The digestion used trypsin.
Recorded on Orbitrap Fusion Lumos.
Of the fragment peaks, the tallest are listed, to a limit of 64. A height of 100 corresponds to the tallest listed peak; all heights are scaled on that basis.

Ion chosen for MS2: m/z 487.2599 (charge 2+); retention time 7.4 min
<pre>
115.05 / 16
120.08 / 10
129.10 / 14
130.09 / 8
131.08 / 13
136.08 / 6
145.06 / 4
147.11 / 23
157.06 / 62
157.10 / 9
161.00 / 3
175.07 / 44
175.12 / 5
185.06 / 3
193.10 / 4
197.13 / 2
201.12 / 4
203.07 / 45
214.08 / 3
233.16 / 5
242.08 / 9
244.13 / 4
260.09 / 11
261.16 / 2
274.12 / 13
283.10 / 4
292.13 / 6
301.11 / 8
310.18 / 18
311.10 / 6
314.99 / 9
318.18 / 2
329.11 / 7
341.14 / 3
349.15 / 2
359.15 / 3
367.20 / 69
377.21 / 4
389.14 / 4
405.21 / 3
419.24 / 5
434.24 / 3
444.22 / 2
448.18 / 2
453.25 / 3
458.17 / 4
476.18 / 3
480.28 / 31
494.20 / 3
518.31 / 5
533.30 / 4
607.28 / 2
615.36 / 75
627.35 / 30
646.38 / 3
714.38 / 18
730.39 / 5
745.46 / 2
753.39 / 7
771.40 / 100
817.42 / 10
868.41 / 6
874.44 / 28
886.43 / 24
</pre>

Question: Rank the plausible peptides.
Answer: VGSDPVLMR, probability 99%

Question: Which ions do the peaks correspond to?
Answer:
  129.10 a2+
  157.10 b2+
  175.12 y1+
  244.13 b3+
  341.14 b4-H2O+
  359.15 b4+
  419.24 y3+
  518.31 y4+
  615.36 y5+
  730.39 y6+
  817.42 y7+
  874.44 y8+

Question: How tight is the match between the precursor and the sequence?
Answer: Error -1.0 ppm vs. calculated m/z 487.2604.